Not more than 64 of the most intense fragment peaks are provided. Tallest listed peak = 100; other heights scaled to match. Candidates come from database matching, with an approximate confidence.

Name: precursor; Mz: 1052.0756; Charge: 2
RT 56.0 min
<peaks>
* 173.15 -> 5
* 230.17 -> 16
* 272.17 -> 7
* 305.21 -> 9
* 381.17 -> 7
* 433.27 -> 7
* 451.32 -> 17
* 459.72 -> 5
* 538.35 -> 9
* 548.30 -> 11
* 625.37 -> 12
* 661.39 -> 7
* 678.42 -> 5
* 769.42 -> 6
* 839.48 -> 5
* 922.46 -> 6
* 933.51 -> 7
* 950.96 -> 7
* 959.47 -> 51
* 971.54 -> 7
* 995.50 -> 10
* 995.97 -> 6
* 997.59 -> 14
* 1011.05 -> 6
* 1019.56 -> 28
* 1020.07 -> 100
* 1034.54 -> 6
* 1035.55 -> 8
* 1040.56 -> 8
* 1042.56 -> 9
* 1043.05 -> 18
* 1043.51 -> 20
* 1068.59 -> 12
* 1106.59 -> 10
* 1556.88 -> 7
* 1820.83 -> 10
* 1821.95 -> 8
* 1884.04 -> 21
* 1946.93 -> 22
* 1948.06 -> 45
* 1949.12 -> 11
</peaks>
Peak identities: 451.32 is y1 +K(tmtpro), 538.35 is y2 +S, 625.37 is y3 +S, 997.59 is y7, 433.27 is b1 +(tmtpro)-Q, 548.30 is b2 +D, 661.39 is b3 +L, 922.46 is b5 +M(ox)N, 1035.55 is b6 +I, 1106.59 is b7 +A
Best hit: (tmtpro)-QDLM(ox)NIAGTTLSSK(tmtpro) - 0.99
Modified residues: a TMTpro tag on the N-terminus, oxidation on M4 and a TMTpro tag on K14
Molecular formula: C77[13C]14H157N19[15N]4O30S
Calculated monoisotopic mass: 2102.1539 Da
Mass error: -8.2 ppm
Matched intensity: 17%
Neutral mass: 2102.137 Da
Residues whose order the peaks leave open: M4-N5, G8-L11

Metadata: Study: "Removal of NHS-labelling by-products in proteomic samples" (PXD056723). Species in the dataset: Homo sapiens and Bos taurus. The study develops a post-labelling treatment to reverse over-labelling of serine, threonine and tyrosine residues by NHS-ester isobaric (TMT) reagents, aiming to improve identification and quantitation. A BSA/casein digest was treated with methanol, ammonium hydroxide, hydroxylamine or methylamine, and TMTpro-labelled Expi293 human cell peptides were quenched with Tris, hydroxylamine or methylamine, then pooled and phospho-enriched to test compatibility with phosphopeptides. Conditions of this sample: strain: Expi293; material: cell line tryptic peptides; treatment: Tris quench. Digestion was done with trypsin. Mass spectrometer Orbitrap Ascend, fragmentation HCD.